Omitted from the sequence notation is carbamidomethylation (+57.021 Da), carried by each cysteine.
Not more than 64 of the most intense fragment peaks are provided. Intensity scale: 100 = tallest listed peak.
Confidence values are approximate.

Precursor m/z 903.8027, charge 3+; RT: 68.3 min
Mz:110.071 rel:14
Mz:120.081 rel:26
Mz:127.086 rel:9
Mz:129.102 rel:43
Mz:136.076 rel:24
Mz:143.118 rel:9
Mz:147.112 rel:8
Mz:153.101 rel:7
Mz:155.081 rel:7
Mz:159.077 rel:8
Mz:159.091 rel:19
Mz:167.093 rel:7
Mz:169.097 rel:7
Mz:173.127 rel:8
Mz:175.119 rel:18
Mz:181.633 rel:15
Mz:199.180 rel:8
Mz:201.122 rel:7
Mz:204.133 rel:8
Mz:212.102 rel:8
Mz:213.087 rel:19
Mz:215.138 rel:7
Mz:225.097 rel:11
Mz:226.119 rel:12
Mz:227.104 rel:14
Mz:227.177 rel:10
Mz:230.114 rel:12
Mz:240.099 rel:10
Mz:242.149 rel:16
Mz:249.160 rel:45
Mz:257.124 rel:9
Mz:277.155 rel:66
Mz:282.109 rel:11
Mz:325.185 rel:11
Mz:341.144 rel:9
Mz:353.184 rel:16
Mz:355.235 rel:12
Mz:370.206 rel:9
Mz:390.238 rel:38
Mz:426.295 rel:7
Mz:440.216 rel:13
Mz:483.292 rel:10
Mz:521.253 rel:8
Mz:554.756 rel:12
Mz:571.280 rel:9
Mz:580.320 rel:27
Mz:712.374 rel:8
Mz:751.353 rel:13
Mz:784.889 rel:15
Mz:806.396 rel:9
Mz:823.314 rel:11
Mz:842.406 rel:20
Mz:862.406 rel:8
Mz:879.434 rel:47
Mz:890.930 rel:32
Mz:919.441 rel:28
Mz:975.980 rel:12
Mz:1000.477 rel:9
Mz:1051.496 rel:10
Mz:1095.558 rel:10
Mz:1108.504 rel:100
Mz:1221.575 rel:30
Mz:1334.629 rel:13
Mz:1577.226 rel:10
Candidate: LYLLQQIGPN[Deamidated]SFLIGGDSPDNKYR, probability 0.98
Modifications: deamidation on N10; Elemental formula: C123H189N31O38; Mass error: +2.0 ppm; Bonds covered: 12 of 23; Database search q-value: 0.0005; Measured neutral mass: 2708.386 Da
Interpreted peaks:
mz,ion
120.081,F immonium
127.086,internal GP-CO
136.076,Y immonium
155.081,internal GP
175.119,y1
199.180,internal LL-CO
213.087,internal PN[Deamidated]
227.177,internal LL
242.149,internal LQ
249.160,a2
257.124,internal QQ
277.155,b2
355.235,internal LLQ
370.206,internal LQQ
390.238,b3
440.216,y7 2+
483.292,internal LLQQ
554.756,y10 2+
580.320,y4
784.889,y14 2+
842.406,y15 2+
862.406,y7-NH3
879.434,y7
890.930,y16 2+
919.441,y17 2+
975.980,y18 2+
1108.504,y10
1221.575,y11

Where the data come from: Organism(s): Mus musculus. Sample conditions: material: keratinocytes; genotype: Cre-inducible TurboID-MAP3K1 transgenic. Digested with trypsin. Tandem mass spectra were obtained on Orbitrap Eclipse by means of HCD fragmentation.